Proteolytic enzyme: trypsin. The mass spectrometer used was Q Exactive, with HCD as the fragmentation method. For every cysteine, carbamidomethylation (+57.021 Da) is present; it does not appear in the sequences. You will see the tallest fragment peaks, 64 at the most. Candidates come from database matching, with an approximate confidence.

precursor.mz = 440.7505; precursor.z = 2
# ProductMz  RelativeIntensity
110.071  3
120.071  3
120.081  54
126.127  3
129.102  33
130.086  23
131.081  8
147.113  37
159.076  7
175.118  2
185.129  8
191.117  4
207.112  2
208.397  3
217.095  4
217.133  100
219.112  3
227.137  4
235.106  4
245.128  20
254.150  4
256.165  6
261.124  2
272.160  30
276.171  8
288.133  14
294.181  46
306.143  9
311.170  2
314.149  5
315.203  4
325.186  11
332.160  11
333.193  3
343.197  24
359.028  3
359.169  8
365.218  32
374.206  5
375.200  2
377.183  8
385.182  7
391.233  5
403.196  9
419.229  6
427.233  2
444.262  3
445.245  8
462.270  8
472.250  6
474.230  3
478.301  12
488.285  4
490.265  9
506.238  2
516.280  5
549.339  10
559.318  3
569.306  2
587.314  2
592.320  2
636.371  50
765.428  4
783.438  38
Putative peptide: PFSALAFK
P(correct): 99%
Chemical formula: C44H65N9O10
Precursor error: +1.1 ppm
Backbone bonds with an ion: 7 of 7
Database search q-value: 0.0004
Specificity: one end was not made by the enzyme
Residues the ladder does not order: none
Fragment matches: F immonium = 120.081, y1-H2O = 129.102, y1-NH3 = 130.086, internal-SA-CO = 131.081, y1 = 147.113, internal-SA = 159.076, internal-AL = 185.129, internal-AF-CO = 191.117, internal-FS-CO = 207.112, internal-FS-H2O = 217.095, a2 = 217.133, internal-AF = 219.112, internal-FS = 235.106, b2 = 245.128, internal-SAL-H2O = 254.150, internal-ALA = 256.165, internal-SAL = 272.160, y2-H2O = 276.171, internal-FSA-H2O = 288.133, y2 = 294.181, internal-FSA = 306.143, b3-H2O = 314.149, b3 = 332.160, internal-SALA = 343.197, y3 = 365.218, a4 = 375.200, b4-H2O = 385.182, b4 = 403.196, internal-FSAL = 419.229, y4 = 478.301, a5 = 488.285, b5 = 516.280, y5 = 549.339, b6-H2O = 569.306, b6 = 587.314, y6 = 636.371, y7-H2O = 765.428, y7 = 783.438